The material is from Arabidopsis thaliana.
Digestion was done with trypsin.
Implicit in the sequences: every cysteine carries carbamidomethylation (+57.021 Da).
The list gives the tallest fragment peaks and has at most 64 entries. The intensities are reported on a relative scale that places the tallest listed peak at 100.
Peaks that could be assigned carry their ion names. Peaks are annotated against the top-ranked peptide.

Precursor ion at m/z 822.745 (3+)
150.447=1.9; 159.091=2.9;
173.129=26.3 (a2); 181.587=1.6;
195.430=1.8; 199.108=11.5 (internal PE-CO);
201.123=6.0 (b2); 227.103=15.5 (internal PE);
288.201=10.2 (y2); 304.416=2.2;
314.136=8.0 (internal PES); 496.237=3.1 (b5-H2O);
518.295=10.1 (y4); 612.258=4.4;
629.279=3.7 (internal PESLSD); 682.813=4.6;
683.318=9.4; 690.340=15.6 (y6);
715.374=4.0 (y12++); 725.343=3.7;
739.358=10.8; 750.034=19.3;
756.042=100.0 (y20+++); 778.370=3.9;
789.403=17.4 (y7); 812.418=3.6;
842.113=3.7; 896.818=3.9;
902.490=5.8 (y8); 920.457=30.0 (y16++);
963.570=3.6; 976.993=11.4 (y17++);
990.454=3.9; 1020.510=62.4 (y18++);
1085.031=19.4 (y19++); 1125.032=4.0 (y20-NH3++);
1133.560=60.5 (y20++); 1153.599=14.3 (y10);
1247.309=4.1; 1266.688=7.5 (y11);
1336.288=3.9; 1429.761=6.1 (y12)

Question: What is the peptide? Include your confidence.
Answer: {"SLPESLSDAHYLHNLVGDTEIR": "very high"}